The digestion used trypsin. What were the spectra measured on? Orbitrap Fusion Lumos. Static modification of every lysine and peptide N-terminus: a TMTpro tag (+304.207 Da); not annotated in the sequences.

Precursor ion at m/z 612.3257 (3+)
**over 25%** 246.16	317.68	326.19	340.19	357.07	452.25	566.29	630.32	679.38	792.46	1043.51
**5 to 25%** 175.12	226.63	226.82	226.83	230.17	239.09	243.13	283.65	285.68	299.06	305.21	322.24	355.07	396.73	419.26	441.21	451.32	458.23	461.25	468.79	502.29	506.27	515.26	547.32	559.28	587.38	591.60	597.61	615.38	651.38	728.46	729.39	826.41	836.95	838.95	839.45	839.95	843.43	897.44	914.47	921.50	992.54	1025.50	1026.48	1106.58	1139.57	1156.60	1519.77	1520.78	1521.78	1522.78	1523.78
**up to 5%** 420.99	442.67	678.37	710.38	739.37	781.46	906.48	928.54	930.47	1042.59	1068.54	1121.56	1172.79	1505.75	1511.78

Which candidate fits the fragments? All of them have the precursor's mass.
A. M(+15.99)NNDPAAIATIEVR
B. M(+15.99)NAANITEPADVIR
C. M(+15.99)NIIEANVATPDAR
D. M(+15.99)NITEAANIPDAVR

The peptide is M(+15.99)NIIEANVATPDAR (C).

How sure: 0.99
Assignments:
175.12	y1
243.13	internal IE
246.16	y2
305.21	whole tag
441.21	y4-17
452.25	b1
458.23	y4
502.29	b2-64
559.28	y5
566.29	b2
615.38	b3-64
630.32	y6
651.38	a3
679.38	b3
728.46	b4-64
729.39	y7
792.46	b4
826.41	y8-17
843.43	y8
897.44	y9-17
914.47	y9
921.50	b5
928.54	b6-64
992.54	b6
1025.50	y10-18
1026.48	y10-17
1042.59	b7-64
1043.51	y10
1106.58	b7
1139.57	y11-17
1156.60	y11